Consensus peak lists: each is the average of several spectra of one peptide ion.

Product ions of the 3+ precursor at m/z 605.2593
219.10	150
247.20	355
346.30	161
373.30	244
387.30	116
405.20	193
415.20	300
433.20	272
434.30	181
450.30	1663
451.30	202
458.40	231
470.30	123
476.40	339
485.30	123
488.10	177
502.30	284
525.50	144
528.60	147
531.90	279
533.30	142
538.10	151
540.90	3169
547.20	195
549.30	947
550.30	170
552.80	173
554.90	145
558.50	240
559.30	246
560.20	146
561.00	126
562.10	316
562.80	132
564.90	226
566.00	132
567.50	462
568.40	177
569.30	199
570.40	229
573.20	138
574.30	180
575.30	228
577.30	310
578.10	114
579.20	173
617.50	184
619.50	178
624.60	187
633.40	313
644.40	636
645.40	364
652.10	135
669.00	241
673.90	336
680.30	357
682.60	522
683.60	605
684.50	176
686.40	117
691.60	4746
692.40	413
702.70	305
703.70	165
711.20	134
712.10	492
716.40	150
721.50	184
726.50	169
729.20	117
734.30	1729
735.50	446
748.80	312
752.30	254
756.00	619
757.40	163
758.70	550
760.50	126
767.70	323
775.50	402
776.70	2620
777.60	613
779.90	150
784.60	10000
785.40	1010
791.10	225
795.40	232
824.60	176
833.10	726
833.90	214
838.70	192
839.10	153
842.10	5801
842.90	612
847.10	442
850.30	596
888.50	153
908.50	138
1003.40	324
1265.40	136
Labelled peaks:
b(2) 247.20
b(4)-H2O 415.20
b(4) 433.20
y(4) 450.30
y(4) M+1 451.30
y(8)^2 476.40
y(9)^2 540.90
y(5) 549.30
y(5) M+1 550.30
b(10)^2 633.40
y(6) 680.30
y(11)^2 691.60
b(6) 734.30
y(12)^2 756.00
b(13)-NH3^2 776.70
y(13)^2 784.60
y(7) 795.40
y(14)^2 842.10
Likeliest peptide: MDGEWDERDMVGFAR
Conf.: 0.99
Explained intensity: 61%
Cleavages seen: 10 of 14
Organism: Escherichia coli

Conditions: The biological material was derived from Escherichia coli. The spectra were recorded with CID fragmentation. MS2 resolution: low (0.5 m/z tolerance).